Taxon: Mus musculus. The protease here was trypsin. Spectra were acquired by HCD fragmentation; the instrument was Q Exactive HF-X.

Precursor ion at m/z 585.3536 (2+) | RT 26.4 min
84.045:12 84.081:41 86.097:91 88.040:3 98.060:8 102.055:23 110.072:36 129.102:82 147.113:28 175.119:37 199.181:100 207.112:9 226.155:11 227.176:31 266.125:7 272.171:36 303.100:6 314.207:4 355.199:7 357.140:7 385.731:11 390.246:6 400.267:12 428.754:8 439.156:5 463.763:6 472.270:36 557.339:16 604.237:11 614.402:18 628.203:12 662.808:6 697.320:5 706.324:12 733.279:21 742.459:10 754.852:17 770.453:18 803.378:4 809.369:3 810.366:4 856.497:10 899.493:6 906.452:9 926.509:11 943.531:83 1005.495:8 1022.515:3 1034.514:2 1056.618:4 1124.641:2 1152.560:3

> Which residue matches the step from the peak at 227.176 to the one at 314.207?
Delta = 87.031; match: serine (S) (residue mass 87.032).

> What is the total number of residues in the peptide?
10 residues in total.

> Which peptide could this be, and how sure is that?
IISNQTLKPR
ID confidence: 99%
Other contenders: none close

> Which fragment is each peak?
84.05: immonium Q-17
84.08: immonium K-17
86.10: immonium L/I
175.12: y1
199.18: a2
226.16: int. KP
227.18: b2
272.17: y2
314.21: b3
400.27: y3
428.75: y7(2+)
472.27: y8(2+)
614.40: y5
742.46: y6
856.50: y7
926.51: y8-17
943.53: y8
1056.62: y9

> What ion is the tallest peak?
m/z 199.181 is assigned as a2, that is, the first 2 residues (II), charge 1+, minus CO.

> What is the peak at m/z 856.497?
What appears at m/z 856.497 is y7, namely the last 7 residues (NQTLKPR), charge 1+.

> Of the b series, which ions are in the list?
b2 and b3.